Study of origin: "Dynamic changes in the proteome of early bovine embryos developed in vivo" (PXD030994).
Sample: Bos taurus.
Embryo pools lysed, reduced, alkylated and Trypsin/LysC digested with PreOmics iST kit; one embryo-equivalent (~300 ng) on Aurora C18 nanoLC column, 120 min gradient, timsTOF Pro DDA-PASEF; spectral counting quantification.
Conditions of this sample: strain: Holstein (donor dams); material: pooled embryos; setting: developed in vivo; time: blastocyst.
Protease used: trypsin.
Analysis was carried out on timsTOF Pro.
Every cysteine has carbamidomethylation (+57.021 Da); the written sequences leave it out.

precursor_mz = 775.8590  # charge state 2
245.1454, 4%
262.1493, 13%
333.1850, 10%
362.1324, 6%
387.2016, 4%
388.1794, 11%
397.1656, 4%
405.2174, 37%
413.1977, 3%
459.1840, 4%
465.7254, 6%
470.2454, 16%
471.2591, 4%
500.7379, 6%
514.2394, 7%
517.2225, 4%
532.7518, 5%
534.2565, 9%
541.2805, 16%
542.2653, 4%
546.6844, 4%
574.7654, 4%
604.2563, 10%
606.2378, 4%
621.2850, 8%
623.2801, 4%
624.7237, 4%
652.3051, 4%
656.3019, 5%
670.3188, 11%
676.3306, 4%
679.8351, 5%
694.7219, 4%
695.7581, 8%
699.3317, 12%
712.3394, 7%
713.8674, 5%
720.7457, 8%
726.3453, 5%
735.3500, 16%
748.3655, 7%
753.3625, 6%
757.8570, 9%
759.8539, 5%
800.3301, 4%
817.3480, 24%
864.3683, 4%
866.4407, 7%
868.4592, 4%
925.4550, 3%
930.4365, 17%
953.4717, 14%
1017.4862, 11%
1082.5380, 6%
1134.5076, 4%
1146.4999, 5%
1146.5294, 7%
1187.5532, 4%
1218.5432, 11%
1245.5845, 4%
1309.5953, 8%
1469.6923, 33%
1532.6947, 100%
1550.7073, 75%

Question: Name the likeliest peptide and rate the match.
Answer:
1. QLYESLM(+15.99)EAHASR - 99%

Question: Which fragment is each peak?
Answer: b3 (405.2174), y7 (817.3480), y8 (930.4365), y5 (541.2805), y4 (470.2454), y9-CH4SO (953.4717), y2 (262.1493), y9 (1017.4862), y6 (670.3188), b10 (1218.5432), b3-NH3 (388.1794), y3 (333.1850), b5-NH3 (604.2563), b4 (534.2565), y11 (1309.5953), b5 (621.2850), y8-CH4SO (866.4407), y10 (1146.5294), y9-NH3^2 (500.7379), y8^2 (465.7254), y7-CH4SO (753.3625), y11-CH4SO (1245.5845), y7-NH3 (800.3301), b4-NH3 (517.2225), b3-H2O (387.2016), y6-H2O (652.3051), b7-NH3 (864.3683)

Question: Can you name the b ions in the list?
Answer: b3, b4, b5 and b10.

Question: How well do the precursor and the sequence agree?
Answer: Theoretical m/z 775.8670; mass error -10.3 ppm.

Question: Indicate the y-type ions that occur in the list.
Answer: y2, y3, y4, y5, y6, y7, y8, y9, y10 and y11.

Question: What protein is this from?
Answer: Protein MIX23 (MIX23, A4FUI1), residues 55 to 67.